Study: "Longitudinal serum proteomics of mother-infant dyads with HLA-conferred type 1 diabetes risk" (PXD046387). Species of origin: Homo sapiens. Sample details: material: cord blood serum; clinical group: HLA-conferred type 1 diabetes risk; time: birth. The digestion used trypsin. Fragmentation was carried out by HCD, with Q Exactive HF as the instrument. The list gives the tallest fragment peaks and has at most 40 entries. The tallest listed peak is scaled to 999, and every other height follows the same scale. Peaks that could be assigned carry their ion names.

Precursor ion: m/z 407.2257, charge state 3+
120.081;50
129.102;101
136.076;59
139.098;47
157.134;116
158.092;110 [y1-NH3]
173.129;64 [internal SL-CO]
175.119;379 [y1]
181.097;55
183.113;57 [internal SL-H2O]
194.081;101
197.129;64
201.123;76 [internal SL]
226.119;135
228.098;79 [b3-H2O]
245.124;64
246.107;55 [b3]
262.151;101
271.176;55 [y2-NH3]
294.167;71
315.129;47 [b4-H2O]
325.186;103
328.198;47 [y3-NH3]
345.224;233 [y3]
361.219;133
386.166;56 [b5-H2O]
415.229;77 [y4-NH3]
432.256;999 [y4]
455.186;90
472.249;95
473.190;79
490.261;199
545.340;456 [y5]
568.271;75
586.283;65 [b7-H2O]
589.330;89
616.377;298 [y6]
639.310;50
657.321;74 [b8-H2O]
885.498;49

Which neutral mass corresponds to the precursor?
Using (m/z − 1.00728) × 3, the mass is 1218.655 Da.

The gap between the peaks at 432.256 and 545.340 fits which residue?
Gap 113.084: leucine or isoleucine (L/I), residue mass 113.084.

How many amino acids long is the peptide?
It has 13 residues.

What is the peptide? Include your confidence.
* SGTSASLAISGLR | 0.99

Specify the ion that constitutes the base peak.
The m/z 432.256 peak is y4, meaning the last 4 residues (SGLR), charge 1+.

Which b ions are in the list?
b3.

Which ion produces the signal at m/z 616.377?
m/z 616.377 corresponds to y6, i.e. the last 6 residues (AISGLR), charge 1+.

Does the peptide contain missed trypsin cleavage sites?
No site was missed.